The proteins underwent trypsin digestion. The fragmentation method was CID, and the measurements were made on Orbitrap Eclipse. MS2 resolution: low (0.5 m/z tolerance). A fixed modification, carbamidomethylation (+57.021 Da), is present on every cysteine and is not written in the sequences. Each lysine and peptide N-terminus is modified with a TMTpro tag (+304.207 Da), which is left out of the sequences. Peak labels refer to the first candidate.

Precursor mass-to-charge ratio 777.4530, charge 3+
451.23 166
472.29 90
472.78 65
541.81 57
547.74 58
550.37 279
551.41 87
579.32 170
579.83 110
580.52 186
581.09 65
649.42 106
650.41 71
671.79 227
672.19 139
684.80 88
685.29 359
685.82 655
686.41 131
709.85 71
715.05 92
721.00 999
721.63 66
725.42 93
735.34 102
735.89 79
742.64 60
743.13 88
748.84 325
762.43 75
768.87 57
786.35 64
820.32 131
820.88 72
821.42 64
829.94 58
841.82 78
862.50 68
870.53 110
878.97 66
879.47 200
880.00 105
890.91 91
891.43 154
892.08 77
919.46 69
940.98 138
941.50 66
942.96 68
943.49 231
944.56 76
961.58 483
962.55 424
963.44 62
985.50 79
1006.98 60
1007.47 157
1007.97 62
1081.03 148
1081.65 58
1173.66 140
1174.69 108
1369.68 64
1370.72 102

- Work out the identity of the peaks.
  451.23: y1, 550.37: y2, 649.42: y3, 579.32: y9++, 1369.68: y11, 685.82: y11++, 735.34: y12++, 862.50: b5, 961.58: b6, 1173.66: b8, 891.43: b15++, 940.98: b16++, 985.50: y7-H2O, 943.49: b6-H2O, 551.41: y2 M+1, 944.56: b6-H2O M+1, 1174.69: b8 M+1

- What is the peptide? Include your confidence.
  IETITVPDPGPGEAVVK
Estimated probability: 99%